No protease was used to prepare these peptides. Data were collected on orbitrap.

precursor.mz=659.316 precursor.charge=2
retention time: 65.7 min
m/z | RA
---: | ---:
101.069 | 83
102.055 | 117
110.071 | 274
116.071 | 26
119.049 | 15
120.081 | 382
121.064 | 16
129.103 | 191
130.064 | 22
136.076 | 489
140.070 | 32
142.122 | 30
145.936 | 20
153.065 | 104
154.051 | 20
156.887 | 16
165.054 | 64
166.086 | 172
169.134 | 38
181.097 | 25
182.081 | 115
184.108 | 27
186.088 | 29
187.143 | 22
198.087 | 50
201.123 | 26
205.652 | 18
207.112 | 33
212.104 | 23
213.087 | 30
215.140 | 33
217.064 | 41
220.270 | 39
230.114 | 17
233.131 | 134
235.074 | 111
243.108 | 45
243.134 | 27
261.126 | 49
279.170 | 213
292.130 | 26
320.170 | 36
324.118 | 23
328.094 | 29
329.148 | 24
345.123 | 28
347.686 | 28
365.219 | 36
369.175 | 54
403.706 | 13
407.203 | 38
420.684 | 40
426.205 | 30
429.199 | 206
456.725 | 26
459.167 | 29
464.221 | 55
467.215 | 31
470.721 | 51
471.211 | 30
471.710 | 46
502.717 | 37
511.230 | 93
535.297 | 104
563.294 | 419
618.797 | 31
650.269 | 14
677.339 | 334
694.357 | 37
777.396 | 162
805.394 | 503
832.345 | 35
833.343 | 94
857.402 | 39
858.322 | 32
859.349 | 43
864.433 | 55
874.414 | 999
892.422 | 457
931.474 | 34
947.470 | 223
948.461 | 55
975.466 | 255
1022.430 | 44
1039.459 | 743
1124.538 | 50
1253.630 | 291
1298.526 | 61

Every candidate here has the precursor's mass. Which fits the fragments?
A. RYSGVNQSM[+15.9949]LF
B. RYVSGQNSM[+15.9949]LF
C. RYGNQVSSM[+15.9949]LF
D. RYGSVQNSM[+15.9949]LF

(A)

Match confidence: high
Explained peaks:
  874.414 b8-H2O
  1039.459 b9
  805.394 b7
  136.076 Y immonium
  892.422 b8
  563.294 b5
  120.081 F immonium
  677.339 b6
  975.466 b9-CH4SO
  279.170 y2
  166.086 y1
  777.396 a7
  233.131 internal-M[+15.9949]L-CO
  235.074 internal-SM[+15.9949]
  535.297 a5
  511.230 b9-H2O++
  864.433 a8
  464.221 b4
  261.126 internal-M[+15.9949]L
  243.108 internal-NQ
  1022.430 b9-NH3
  217.064 internal-SM[+15.9949]-H2O
  407.203 b3
  320.170 b2
  426.205 y3